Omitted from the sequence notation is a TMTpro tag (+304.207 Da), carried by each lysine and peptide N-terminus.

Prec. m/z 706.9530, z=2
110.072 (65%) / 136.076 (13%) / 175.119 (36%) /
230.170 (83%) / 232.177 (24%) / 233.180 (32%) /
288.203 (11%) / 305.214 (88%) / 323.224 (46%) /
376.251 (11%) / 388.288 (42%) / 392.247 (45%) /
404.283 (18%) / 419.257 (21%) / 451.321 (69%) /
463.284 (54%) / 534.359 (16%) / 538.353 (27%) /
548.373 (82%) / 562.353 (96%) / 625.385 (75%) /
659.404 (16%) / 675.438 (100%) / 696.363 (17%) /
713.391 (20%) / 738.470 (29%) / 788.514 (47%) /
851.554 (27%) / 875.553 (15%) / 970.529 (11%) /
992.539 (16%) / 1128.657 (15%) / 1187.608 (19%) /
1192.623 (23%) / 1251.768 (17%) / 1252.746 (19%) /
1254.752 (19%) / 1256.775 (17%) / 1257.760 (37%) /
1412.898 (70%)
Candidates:
- SAVLISSK, probability 0.99
Molecular formula: C51[13C]14H115N11[15N]4O18; Matched intensity: 51%; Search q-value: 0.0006; From protein: Trifunctional enzyme subunit alpha, mitochondrial (HADHA, P40939); Position in protein: 87-94; Taxon: Homo sapiens; Observed mass: 1411.891 Da; Stretches of unproven order: none
Fragment assignments: cleaved tag 305.214; b1 392.247; y1 451.321; b2 463.284; a3 534.359; y2 538.353; b3 562.353; y3 625.385; b4 675.438; y4 738.470; b5 788.514; y5 851.554; b6 875.553; precursor 1412.898

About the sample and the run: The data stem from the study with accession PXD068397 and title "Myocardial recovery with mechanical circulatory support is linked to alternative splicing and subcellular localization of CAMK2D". Sample source (organism): Homo sapiens. Proteins were digested with trypsin. Spectrometer: Q Exactive HF-X. Fragment peaks have been charge-reduced to 1+ wherever their charge could be determined.